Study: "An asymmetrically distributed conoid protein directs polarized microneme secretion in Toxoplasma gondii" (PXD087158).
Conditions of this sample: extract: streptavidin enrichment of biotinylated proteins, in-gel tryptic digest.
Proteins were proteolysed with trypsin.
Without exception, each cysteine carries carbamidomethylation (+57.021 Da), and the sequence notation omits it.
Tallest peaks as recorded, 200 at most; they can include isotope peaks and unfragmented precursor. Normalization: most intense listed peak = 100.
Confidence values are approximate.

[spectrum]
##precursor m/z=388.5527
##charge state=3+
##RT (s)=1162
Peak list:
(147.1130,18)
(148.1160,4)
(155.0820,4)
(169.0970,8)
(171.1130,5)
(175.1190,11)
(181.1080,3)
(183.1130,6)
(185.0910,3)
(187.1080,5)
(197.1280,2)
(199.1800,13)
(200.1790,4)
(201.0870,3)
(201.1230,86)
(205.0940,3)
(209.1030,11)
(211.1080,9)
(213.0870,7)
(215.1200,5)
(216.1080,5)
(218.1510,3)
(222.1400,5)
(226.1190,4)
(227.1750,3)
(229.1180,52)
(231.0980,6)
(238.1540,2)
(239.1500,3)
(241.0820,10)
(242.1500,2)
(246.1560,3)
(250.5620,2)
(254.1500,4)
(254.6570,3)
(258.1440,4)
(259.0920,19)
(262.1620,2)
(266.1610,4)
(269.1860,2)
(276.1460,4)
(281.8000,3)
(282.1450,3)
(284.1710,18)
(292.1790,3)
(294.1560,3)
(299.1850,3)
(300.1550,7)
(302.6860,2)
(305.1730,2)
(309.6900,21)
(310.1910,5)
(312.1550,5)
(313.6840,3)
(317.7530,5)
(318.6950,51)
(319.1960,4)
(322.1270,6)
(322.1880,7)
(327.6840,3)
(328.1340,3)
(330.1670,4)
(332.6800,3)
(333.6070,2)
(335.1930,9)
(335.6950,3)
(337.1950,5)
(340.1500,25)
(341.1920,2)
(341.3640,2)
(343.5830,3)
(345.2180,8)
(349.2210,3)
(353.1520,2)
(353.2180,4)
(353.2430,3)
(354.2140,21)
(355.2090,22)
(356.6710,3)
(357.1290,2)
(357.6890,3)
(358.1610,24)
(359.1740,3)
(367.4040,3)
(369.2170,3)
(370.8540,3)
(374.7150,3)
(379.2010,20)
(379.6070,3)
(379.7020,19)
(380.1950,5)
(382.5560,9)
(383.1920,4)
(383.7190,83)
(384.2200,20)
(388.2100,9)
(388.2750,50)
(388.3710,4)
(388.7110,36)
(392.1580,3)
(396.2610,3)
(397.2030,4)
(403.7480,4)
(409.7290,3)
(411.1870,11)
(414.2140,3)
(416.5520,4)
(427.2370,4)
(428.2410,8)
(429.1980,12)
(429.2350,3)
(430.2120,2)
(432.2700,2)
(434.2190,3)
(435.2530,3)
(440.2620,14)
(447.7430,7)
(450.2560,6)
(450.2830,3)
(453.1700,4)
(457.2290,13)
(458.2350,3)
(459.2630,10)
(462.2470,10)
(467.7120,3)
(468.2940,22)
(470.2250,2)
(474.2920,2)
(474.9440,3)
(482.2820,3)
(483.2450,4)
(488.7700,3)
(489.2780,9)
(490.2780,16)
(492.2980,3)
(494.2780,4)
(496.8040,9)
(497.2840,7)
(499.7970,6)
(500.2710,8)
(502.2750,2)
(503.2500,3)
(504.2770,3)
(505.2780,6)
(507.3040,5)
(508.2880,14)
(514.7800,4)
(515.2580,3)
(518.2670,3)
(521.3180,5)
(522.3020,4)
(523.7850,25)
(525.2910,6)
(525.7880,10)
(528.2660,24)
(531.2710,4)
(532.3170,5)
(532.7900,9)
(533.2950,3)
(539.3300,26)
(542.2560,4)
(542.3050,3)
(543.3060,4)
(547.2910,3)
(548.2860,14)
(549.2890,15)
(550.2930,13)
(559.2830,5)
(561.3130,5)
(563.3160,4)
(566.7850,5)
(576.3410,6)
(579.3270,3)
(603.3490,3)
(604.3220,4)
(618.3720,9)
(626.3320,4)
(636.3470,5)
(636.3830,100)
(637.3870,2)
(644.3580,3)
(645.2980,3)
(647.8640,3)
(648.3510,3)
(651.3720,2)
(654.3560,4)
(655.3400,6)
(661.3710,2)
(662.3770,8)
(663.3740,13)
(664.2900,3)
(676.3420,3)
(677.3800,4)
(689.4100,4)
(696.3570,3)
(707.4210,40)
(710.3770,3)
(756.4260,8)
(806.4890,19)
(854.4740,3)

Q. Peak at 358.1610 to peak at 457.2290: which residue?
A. The gap equals 99.0680 and corresponds to valine (V), which has a residue mass of 99.0684.

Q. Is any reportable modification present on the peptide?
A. None.

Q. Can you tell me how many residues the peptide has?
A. 11 residues long.

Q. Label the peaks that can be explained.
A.
m/z 147.11: y1
m/z 284.17: y2
m/z 355.21: y3
m/z 468.29: y4
m/z 539.33: y5
m/z 636.38: y6
m/z 318.70: y6++
m/z 707.42: y7
m/z 354.21: y7++
m/z 806.49: y8
m/z 403.75: y8++
m/z 532.79: y10++
m/z 229.12: b2
m/z 358.16: b3
m/z 457.23: b4
m/z 528.27: b5
m/z 696.36: b7
m/z 266.16: y2-H2O
m/z 450.28: y4-H2O
m/z 522.30: y5-NH3
m/z 459.26: y9-H2O++
m/z 523.79: y10-H2O++
m/z 211.11: b2-H2O
m/z 340.15: b3-H2O
m/z 500.27: b10-H2O++
m/z 201.12: a2
m/z 330.17: a3
m/z 429.24: a4
m/z 169.10: internal AP
m/z 171.11: internal VA
m/z 181.11: internal AH-CO
m/z 209.10: internal AH
m/z 231.10: internal EE-CO
m/z 241.08: internal EE-H2O
m/z 259.09: internal EE
m/z 282.15: internal EVA-H2O
m/z 300.16: internal EVA
m/z 322.19: internal LAH
m/z 353.22: internal APAL
m/z 429.20: internal EEVA
m/z 490.28: internal PALAH
m/z 148.12: y1 13C
m/z 319.20: y6++ 13C
m/z 458.24: b4 13C
m/z 533.30: y10++ 13C
m/z 637.39: y6 13C

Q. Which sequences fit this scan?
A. VEEVAPALAHK - 99%

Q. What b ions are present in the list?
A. b2, b3, b4, b5 and b7.

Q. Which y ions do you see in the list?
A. y1, y2, y3, y4, y5, y6, y7, y8 and y10.